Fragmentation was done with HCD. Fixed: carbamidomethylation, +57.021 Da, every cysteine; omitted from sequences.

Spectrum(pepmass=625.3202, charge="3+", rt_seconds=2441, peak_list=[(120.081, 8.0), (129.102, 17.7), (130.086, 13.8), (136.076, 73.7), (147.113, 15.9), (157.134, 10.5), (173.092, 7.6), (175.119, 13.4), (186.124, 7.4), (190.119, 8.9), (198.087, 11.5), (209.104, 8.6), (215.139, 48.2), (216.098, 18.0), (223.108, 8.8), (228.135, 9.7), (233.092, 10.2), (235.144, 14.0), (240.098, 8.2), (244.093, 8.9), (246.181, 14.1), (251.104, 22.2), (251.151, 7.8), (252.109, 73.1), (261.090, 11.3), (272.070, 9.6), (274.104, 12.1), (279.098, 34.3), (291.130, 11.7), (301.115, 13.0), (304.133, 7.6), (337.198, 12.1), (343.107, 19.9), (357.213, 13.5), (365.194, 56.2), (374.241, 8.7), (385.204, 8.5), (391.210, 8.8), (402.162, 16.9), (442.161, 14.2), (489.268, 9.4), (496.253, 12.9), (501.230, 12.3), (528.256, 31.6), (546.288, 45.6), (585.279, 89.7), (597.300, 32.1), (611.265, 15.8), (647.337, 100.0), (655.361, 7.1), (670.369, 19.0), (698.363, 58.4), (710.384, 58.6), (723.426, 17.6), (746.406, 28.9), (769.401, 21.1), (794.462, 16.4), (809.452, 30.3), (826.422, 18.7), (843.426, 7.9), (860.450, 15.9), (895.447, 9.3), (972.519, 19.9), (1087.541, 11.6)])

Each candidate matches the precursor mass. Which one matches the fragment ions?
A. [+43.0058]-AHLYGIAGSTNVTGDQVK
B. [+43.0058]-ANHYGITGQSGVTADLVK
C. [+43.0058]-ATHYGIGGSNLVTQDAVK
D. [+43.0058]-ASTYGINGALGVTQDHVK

Choice A ([+43.0058]-AHLYGIAGSTNVTGDQVK). Matching b and y ions: 16 for A, 2 for B, 4 for C and 2 for D.

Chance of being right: 99%
Explained peaks: 147.113 = y1, 246.181 = y2, 374.241 = y3, 489.268 = y4, 546.288 = y5, 647.337 = y6, 746.406 = y7, 860.450 = y8, 252.109 = b2, 365.194 = b3, 528.256 = b4, 585.279 = b5, 698.363 = b6, 769.401 = b7, 385.204 = b7++, 826.422 = b8, 129.102 = y1-H2O, 130.086 = y1-NH3, 357.213 = y3-NH3, 843.426 = y8-NH3, 1087.541 = y11-H2O, 895.447 = b9-H2O, 337.198 = a3, 670.369 = a6, 198.087 = internal TN-H2O, 216.098 = internal TN, 228.135 = internal QV, 244.093 = internal DQ, 251.151 = internal HL, 274.104 = internal TGD, 301.115 = internal GDQ, 402.162 = internal TGDQ, 136.076 = Imm-Y